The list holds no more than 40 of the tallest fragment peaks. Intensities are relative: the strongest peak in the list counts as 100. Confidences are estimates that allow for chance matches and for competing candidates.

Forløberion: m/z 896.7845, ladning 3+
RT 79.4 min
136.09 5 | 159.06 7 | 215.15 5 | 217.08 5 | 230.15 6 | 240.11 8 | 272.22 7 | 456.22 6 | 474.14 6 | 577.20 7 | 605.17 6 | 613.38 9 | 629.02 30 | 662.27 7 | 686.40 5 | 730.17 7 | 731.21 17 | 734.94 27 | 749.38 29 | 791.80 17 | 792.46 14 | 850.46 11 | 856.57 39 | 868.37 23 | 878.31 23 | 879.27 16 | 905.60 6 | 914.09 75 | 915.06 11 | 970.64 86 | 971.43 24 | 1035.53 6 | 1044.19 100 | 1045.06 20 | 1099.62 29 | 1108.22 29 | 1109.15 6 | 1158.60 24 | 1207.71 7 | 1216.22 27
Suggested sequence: GTVDTQFIDENPDLFNLRPVQNR, probability 99%
Modifications: none | Formula: C117H182N34O39 | Bond coverage: 13 of 22 | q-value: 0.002 | Species: Xenopus laevis | Peptide ends: one end was not made by the enzyme
Matched peaks: 159.06 = b2, 230.15 = a3, 240.11 = b3-H2O, 272.22 = y2-NH3, 456.22 = b5-H2O, 474.14 = b5, 613.38 = y5, 629.02 = y10^2, 686.40 = y11^2, 731.21 = b7-H2O, 734.94 = y12^2, 749.38 = b7, 791.80 = y13^2, 856.57 = y14^2, 914.09 = y15^2, 970.64 = y16^2, 1044.19 = y17^2, 1108.22 = y18^2, 1158.60 = y19^2, 1216.22 = y20^2

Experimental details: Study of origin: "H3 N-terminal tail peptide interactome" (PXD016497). Species: Xenopus laevis. Conditions of this sample: material: egg extract; extract: biotinylated H3.3 N-terminal tail peptide pull-down, streptavidin beads. enzyme=trypsin. The fragmentation method was HCD, and the measurements were made on Orbitrap Fusion. The fragment scans are low resolution (about ±0.5 m/z).